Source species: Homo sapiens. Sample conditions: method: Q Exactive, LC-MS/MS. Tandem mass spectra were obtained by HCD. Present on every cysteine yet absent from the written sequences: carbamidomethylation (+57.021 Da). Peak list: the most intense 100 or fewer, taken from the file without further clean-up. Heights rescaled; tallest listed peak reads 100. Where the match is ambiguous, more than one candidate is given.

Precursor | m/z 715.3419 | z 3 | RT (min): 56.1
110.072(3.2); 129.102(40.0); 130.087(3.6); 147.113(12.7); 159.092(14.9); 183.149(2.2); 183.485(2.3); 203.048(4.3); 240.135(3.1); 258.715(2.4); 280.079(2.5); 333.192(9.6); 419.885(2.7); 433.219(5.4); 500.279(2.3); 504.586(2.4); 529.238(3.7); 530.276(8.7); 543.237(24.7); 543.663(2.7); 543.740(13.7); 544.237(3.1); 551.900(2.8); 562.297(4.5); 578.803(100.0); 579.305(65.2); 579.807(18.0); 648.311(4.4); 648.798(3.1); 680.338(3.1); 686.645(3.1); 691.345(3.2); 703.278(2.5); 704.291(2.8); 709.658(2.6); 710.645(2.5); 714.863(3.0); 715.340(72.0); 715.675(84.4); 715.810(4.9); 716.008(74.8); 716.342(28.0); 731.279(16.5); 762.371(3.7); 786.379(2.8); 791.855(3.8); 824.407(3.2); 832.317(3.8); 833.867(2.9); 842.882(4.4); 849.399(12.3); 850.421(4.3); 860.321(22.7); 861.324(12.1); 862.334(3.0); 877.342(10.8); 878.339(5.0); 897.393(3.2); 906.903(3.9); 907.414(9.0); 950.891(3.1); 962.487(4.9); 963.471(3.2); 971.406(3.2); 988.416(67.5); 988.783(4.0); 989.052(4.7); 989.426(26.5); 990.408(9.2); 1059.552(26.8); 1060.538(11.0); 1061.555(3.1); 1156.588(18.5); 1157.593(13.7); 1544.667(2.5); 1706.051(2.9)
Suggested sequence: [+42.0106]-CGREGEEKPPLSAETQWK
Reliability: 99%
Modified residues: acetylation on the N-terminus
Formula: C91H142N26O32S
Mass error: +1.6 ppm
Share of listed intensity explained: 84%
Protein match: Dimethylglycine dehydrogenase, mitochondrial (DMGDH, Q9UI17)
Protein positions: 30-47
Species: Homo sapiens
Ions assigned:
- 578.803: y10^2
- 715.675: precursor^3 M+1
- 716.008: precursor^3 M+2
- 715.340: precursor^3
- 988.416: b8
- 579.305: y10^2 M+1
- 129.102: y1-H2O
- 716.342: precursor^3 M+3
- 1059.552: y9
- 989.426: b8 M+1
- 543.237: b9^2
- 860.321: b7
- 1156.588: y10
- 579.807: y10^2 M+2
- 731.279: b6
- 159.092: imm W
- 543.740: b9^2 M+1
- 1157.593: y10 M+1
- 147.113: y1
- 849.399: y7
- 861.324: b7 M+1
- 333.192: y2
- 530.276: y9^2
- 962.487: y8
- 562.297: y4
- 648.311: b11^2
- 203.048: b1
- 791.855: b14^2
- 762.371: y6
- 130.087: y1-NH3
- 691.345: y5
- 544.237: b9^2 M+2
- 862.334: b7 M+2
- 833.867: b15-NH3^2
- 709.658: precursor-NH3^3
- 703.278: a6